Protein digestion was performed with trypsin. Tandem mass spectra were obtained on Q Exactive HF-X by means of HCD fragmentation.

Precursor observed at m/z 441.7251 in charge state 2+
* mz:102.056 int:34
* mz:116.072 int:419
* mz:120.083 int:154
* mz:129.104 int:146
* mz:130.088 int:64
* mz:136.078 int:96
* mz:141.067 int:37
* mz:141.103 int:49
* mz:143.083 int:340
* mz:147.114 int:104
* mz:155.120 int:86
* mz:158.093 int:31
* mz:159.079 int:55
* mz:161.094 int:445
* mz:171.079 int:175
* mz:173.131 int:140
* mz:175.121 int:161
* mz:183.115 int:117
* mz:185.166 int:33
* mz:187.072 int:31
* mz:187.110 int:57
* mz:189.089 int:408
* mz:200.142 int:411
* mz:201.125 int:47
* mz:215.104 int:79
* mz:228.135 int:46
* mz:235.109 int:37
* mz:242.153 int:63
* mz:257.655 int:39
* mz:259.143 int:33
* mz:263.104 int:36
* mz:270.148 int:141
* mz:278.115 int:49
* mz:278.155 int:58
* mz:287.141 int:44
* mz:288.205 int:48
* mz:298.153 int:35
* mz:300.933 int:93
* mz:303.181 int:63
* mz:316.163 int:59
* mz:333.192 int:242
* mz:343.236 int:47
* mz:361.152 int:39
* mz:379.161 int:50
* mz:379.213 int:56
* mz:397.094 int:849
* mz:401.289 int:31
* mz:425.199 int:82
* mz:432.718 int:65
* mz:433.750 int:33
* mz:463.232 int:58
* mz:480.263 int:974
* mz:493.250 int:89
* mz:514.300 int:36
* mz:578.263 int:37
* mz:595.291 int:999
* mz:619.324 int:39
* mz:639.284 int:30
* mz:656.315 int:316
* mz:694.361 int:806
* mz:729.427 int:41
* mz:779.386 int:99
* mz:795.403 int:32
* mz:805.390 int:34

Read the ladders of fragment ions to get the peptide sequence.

For precursor m/z 441.7251 and charge 2+: neutral mass 881.436 Da.

y ladder (C-terminus first), start = water + proton (19.018):
y1 175.121: +156.103 = R
y3 333.192: +158.071 = possibly A + S, or G + T (order not shown)
y4 480.263: +147.071 = F
y5 595.291: +115.028 = D
y6 694.361: +99.070 = V
y7 795.403: +101.042 = T
Taking the last y ion from MH+ leaves 87.04 = S

Putting the steps together: STVDF<158.071>R. This is not a full sequence.

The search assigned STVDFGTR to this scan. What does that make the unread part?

- GT: calculated 158.069, observed 158.071
Its calculated mass is 881.424 Da, and the precursor gives 881.436.

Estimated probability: 99%
Fragment ions:
ion	m/z
y5+	595.29
y4+	480.26
y6+	694.36
a2+	161.09
b2+	189.09
y3+	333.19
b2-H2O+	171.08
y1+	175.12
imm F	120.08
b3-H2O+	270.15
internal TV-CO	173.13
internal TV-H2O	183.12
internal VD	215.10
precursor-H2O++	432.72
y3-NH3+	316.16
y4-NH3+	463.23
internal VD-CO	187.11
internal GT	159.08
internal TV	201.13
y5-NH3+	578.26
internal DF-CO	235.11
internal GT-H2O	141.07
internal DF	263.10
y2-NH3+	259.14
y7+	795.40
y1-NH3+	158.09